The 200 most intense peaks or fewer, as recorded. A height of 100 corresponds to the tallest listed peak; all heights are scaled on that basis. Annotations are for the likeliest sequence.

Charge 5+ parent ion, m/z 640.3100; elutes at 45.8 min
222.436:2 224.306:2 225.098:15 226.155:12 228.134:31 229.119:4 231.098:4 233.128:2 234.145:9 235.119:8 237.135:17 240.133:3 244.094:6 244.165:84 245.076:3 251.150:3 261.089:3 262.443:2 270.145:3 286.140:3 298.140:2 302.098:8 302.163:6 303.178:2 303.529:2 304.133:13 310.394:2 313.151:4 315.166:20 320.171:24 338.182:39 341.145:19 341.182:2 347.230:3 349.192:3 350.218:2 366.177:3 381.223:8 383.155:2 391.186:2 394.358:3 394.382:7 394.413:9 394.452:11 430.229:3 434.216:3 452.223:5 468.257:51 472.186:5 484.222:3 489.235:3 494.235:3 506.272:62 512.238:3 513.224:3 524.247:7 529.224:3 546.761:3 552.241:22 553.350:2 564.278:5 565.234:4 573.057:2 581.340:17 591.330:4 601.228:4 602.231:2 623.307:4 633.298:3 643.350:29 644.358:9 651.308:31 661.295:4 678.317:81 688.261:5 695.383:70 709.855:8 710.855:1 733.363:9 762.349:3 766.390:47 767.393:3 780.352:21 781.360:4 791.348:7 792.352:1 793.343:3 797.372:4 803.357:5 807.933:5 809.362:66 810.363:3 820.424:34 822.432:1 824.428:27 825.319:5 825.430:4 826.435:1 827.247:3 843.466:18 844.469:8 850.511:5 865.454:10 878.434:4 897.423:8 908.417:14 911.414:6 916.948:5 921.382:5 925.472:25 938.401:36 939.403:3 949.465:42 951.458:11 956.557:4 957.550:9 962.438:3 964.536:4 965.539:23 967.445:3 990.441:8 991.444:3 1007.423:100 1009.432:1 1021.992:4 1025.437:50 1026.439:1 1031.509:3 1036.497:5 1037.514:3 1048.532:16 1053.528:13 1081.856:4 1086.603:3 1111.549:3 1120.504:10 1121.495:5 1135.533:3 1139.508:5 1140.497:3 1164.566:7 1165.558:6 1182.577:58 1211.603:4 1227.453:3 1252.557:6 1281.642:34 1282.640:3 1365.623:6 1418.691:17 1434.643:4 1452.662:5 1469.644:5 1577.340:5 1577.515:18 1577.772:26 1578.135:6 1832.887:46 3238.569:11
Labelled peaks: 1007.423 -> b9-H2O+ | 244.165 -> y2+ | 678.317 -> b6+ | 695.383 -> y6+ | 809.362 -> b7+ | 1182.577 -> y10+ | 468.257 -> y4+ | 1025.437 -> b9+ | 766.390 -> y13++ | 1832.887 -> y16+ | 338.182 -> b3+ | 938.401 -> b8+ | 1281.642 -> y11+ | 228.134 -> int(IN) | 824.428 -> y7+ | 925.472 -> y8+ | 320.171 -> b3-H2O+ | 315.166 -> int(SIN) | 341.145 -> int(PEN) | 581.340 -> y5+ | 1418.691 -> y12+ | 237.135 -> int(HV) | 225.098 -> int(SH) | 1053.528 -> y9+ | 226.155 -> y2-H2O+ | 1120.504 -> b10-H2O+ | 235.119 -> int(HP) | 381.223 -> y3+ | 302.098 -> int(GDE) | 709.855 -> y12++ | 791.348 -> b7-H2O+ | 1164.566 -> y10-H2O+ | 1252.557 -> b11+ | 244.094 -> int(EN) | 564.278 -> b5+ | 688.261 -> int(PENMES) | 916.948 -> y16++ | 472.186 -> int(PENM) | 452.223 -> int(NISH) | 1036.497 -> y9-NH3+ | 921.382 -> b8-NH3+ | 661.295 -> b6-NH3+ | 1021.992 -> y18-NH3++ | 825.430 -> y7+ isotope | 781.360 -> a7+ | 231.098 -> int(TE) | 601.228 -> int(PENME) | 229.119 -> int(VE) | 251.150 -> int(IH) | 1282.640 -> y11+ isotope | 261.089 -> int(ME) | 939.403 -> b8+ isotope | 494.235 -> int(HVEQ) | 286.140 -> int(LGD) | 245.076 -> int(DE) | 513.224 -> b9++ | 366.177 -> int(HVE) | 810.363 -> b7+ isotope | 350.218 -> int(IHV) | 602.231 -> int(PENME) isotope | 792.352 -> b7-H2O+ isotope | 1026.439 -> b9+ isotope | 826.435 -> y7+ 2nd isotope
Best hit: ISHPENMESINLGDEIHVEQTENISHPK (confidence 0.99)
Formula: C135H213N39O49S
Monoisotopic mass: 3196.5095 Da
Error: +1.3 ppm
Bonds covered: 20 of 27
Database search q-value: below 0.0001
Order not fixed by the main ion series: I1-H3, P4-E5, I10-N11, G13-E15, P27-K28

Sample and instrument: The material is from Schistosoma mansoni. Recorded for this sample: material: esophageal fragment; time: adult, 45 days after mouse infection. Protease used: trypsin.